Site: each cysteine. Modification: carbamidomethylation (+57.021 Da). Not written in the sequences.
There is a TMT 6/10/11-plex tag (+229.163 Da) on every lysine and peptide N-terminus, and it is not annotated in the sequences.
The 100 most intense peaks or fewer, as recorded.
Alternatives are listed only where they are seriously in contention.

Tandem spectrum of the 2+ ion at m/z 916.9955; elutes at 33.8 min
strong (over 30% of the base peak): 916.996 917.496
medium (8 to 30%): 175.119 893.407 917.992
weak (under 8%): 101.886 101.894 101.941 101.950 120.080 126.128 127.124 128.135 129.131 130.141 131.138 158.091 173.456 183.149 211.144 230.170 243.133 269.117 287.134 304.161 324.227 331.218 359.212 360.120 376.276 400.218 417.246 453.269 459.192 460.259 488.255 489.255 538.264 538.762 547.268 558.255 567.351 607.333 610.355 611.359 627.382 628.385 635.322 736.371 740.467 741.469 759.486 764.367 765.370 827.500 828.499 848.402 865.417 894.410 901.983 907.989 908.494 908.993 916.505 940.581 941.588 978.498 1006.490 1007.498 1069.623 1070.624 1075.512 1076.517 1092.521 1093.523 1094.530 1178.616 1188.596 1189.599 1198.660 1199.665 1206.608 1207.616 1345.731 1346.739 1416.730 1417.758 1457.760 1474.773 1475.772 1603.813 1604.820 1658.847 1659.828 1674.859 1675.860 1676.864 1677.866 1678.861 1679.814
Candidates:
* EEFEEISIPILER: 0.99
Precursor error: -0.3 ppm
Cleavages seen: 11 of 12
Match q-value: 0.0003
Precursor neutral mass: 1831.976 Da
Fragment ions: 120.08: imm. F, 126.13: tag reporter, 127.12: tag reporter, 128.14: tag reporter, 129.13: tag reporter, 130.14: tag reporter, 131.14: tag reporter, 158.09: y1-NH3, 175.12: y1, 183.15: int(IP-CO), 211.14: int(IP), 230.17: cleaved tag, 243.13: int(EI), 287.13: y2-NH3, 304.16: y2, 324.23: int(IPI), 331.22: a1, 359.21: b1, 400.22: y3-NH3, 417.25: y3, 453.27: int(PILE), 460.26: a2, 488.26: b2, 489.26: b2 isotope, 607.33: a3, 610.36: y5-NH3, 611.36: y5-NH3 isotope, 627.38: y5, 628.39: y5 isotope, 635.32: b3, 736.37: a4, 740.47: y6, 741.47: y6 isotope, 764.37: b4, 765.37: b4 isotope, 827.50: y7, 828.50: y7 isotope, 865.42: a5, 893.41: b5, 894.41: b5 isotope, 907.99: prec-H2O^2, 908.49: prec-H2O^2 isotope, 908.99: prec-H2O^2 2nd isotope, 917.00: prec^2, 917.50: prec^2 isotope, 917.99: prec^2 2nd isotope, 940.58: y8, 941.59: y8 isotope, 978.50: a6, 1006.49: b6, 1007.50: b6 isotope, 1069.62: y9, 1070.62: y9 isotope, 1075.51: b7-H2O, 1076.52: b7-H2O isotope, 1093.52: b7, 1094.53: b7 isotope, 1178.62: a8, 1188.60: b8-H2O, 1189.60: b8-H2O isotope, 1198.66: y10, 1199.67: y10 isotope, 1206.61: b8, 1207.62: b8 isotope, 1345.73: y11, 1346.74: y11 isotope, 1416.73: b10, 1457.76: y12-NH3, 1474.77: y12, 1475.77: y12 isotope

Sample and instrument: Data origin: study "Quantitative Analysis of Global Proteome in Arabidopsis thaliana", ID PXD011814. This sample is of Arabidopsis thaliana origin. Experimental condition: material: seedling. The proteins had been digested by trypsin. Instrument: Q Exactive (fragmentation by HCD).